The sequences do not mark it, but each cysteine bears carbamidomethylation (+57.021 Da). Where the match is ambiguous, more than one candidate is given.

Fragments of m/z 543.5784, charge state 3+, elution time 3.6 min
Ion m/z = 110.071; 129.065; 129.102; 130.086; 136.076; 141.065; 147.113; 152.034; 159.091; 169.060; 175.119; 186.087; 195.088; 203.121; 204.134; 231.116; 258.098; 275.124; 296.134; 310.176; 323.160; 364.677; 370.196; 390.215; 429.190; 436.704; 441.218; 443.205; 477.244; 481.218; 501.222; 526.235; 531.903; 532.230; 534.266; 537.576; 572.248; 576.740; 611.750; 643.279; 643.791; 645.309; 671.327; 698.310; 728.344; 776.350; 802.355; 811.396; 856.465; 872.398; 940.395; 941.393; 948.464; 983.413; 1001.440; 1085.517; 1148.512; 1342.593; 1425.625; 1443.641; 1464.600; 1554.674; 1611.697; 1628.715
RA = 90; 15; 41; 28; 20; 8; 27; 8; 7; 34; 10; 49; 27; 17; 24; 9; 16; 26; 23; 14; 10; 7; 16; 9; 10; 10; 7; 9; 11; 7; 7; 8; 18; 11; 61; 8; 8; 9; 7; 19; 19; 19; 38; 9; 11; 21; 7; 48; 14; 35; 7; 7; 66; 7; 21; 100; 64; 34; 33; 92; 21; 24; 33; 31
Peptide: GQTGHFEGSGHGSWGK, probability 99%
Modifications: none
Calculated monoisotopic mass: 1627.7128 Da
Mass error: +0.4 ppm
Cleavages seen: 13 of 15
Measured neutral mass: 1627.713 Da
Explained peaks:
mz,ion
1443.641,y14
110.071,imm. H
1148.512,y11
534.266,y5
186.087,b2
129.102,y1-H2O
671.327,y6
872.398,y9
169.060,b2-NH3
1342.593,y13
1425.625,y14-H2O
1628.715,precursor
130.086,y1-NH3
195.088,internal GH
147.113,y1
204.134,y2
1554.674,y15-NH3
296.134,internal TGH
1001.440,y10
1464.600,b15-H2O
643.279,y12^2
728.344,y7
477.244,y4
436.704,y9^2
390.215,y3
443.205,internal TGHF
576.740,b12^2
537.576,precursor-H2O^3
501.222,y10^2
159.091,imm. W
611.750,b13-NH3^2
481.218,b5
941.393,b10-H2O+i
364.677,y7^2
940.395,b10-H2O

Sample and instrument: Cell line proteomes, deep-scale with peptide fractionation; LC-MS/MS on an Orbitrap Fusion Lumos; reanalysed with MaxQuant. Cleavage enzyme: trypsin. The instrument was Orbitrap Fusion Lumos.